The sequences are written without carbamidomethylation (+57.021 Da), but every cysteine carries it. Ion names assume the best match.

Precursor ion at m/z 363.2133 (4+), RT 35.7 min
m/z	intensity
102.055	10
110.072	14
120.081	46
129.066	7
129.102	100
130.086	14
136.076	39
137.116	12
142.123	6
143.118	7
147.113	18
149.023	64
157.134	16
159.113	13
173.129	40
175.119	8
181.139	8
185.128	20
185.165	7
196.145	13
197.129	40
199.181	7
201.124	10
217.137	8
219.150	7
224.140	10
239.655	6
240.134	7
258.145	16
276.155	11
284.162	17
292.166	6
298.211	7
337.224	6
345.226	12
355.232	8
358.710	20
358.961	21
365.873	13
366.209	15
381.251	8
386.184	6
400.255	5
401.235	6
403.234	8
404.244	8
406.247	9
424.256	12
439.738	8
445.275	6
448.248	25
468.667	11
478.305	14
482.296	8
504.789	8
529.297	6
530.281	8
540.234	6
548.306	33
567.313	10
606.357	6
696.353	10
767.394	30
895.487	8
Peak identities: 102.06 (E immonium), 129.10 (y1-H2O), 130.09 (y1-NH3), 136.08 (Y immonium), 147.11 (y1), 224.14 (b2-H2O), 258.15 (y2-H2O), 276.16 (y2), 284.16 (y4++), 337.22 (b3-H2O), 355.23 (b3), 358.71 (p-H2O++++), 358.96 (p-H2O++++ isotope), 365.87 (y9+++), 366.21 (y9+++ isotope), 400.26 (int. SLKA), 424.26 (b4-H2O), 439.74 (y7-NH3++), 448.25 (y7++), 504.79 (y8++), 548.31 (y9++), 567.31 (y4), 696.35 (y5), 767.39 (y6), 895.49 (y7)
Leading candidate: QLLSLKAEYKEK (0.99)
Modifications: none | Calculated mass: 1448.8239 Da | Error: +0.1 ppm | Share of listed intensity explained: 48% | Cleavages seen: 8 of 11 | Protein match: Bifunctional glutamate/proline--tRNA ligase (EPRS1, P07814) | Position in protein: 783-794 | Taxon: Homo sapiens | Residues the ladder does not order: Q1-L3, Y9-K10

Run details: Organism(s): Homo sapiens. Sample details: extract: whole proteome; method: triplex SILAC (light/medium/heavy), basic reversed-phase fractionation, Q Exactive; silac mix: light DMSO, medium lenalidomide 1 uM, heavy lenalidomide 10 uM; fraction: 08. The proteins had been digested by trypsin. The data were collected using HCD fragmentation.